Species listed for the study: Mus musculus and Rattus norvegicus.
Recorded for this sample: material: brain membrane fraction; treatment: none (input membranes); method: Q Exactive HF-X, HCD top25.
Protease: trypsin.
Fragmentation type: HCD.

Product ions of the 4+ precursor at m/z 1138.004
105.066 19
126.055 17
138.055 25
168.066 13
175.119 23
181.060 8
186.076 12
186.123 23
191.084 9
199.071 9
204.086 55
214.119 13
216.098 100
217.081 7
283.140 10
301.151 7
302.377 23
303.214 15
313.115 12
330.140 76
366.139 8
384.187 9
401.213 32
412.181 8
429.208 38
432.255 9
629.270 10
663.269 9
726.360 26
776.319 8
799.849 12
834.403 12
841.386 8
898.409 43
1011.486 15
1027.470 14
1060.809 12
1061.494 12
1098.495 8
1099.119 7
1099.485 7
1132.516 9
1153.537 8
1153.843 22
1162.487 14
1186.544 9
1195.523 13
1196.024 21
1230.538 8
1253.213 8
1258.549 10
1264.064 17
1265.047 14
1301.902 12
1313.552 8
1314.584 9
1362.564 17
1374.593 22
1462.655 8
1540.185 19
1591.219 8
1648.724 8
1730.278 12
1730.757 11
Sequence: SQNVSMESEVYDTPENIVHGSGSQLFDHVAEC(triox)LGDFM(ox)EKR
How sure: 0.90
Chemical formula: C190H290N52O72S3; Matched intensity: 62%; Cleavages seen: 19 of 39; Source protein: Hexokinase-1 (Hk1, P17710); Residues: 158-197; Organism: Mus musculus; Neutral mass: 4547.987 Da; Residues the ladder does not order: S1-Q2, S5-E7, S8-E9, V10-D12, P14-V18, G20-D27, H28-V29, A30-E31, F36-M37
What each peak is: 175.119: y1, 303.214: y2, 432.255: y3, 726.360: y5, 841.386: y6, 898.409: y7, 1011.486: y8, 1162.487: y9, 1362.564: y11, 799.849: y13^2, 1195.523: y21^2, 1264.064: y22^2, 1540.185: y27^2, 1060.809: y28^3, 1186.544: y31^3, 1258.549: y33^3, 216.098: b2, 330.140: b3, 429.208: b4, 776.319: b7, 834.403: y7-CH4SO, 1098.495: y9-CH4SO, 199.071: b2-NH3, 313.115: b3-NH3, 412.181: b4-NH3, 629.270: b6-H2O, 401.213: a4, 186.123: NV-CO internal, 214.119: NV internal, 217.081: ES internal, 283.140: NVS-H2O internal, 301.151: NVS internal, 1099.485: y9-CH4SO isotope, 1196.024: y21^2 isotope